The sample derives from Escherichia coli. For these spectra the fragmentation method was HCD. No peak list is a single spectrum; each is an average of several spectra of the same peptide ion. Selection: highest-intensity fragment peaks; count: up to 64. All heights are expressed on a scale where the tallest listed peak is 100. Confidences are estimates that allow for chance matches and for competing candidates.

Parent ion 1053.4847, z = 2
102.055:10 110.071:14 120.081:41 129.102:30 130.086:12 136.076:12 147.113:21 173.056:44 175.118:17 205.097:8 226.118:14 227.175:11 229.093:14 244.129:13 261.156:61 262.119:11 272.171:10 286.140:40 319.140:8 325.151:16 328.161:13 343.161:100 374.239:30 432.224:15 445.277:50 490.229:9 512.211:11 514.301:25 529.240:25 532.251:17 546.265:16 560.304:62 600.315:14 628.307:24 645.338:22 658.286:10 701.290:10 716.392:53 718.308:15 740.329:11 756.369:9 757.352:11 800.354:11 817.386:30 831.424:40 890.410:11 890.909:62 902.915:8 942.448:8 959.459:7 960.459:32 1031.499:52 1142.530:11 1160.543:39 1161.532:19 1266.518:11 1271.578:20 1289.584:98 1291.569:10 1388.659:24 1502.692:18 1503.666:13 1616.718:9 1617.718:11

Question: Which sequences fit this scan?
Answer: [+43.0058]-ELGFNNVEEAEDGVDALNK
Chance of being right: 99%

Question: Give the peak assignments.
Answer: [(343.161, "b3"), (1289.584, "y12"), (560.304, "y5"), (261.156, "y2"), (716.392, "y7"), (1031.499, "y10"), (445.277, "y4"), (173.056, "b1"), (120.081, "Imm-F"), (286.140, "b2"), (831.424, "y8"), (1160.543, "y11"), (960.459, "y9"), (129.102, "y1-H2O"), (374.239, "y3"), (817.386, "b7"), (1388.659, "y13"), (147.113, "y1"), (1271.578, "y12-H2O"), (1161.532, "y11 13C"), (1502.692, "y14"), (325.151, "b3-H2O"), (718.308, "b6"), (432.224, "int LGFN"), (229.093, "int NN"), (244.129, "y2-NH3"), (328.161, "int NNV"), (130.086, "y1-NH3"), (1142.530, "y11-H2O"), (800.354, "b7-NH3"), (262.119, "int FN"), (701.290, "b6-NH3"), (102.055, "Imm-E"), (490.229, "b4"), (319.140, "int GFN"), (942.448, "y9-H2O"), (205.097, "int GF")]

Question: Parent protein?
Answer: Chemotaxis protein CheY (cheY, P0AE67), residues 27 to 45.

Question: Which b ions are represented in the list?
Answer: b1, b2, b3, b4, b6 and b7.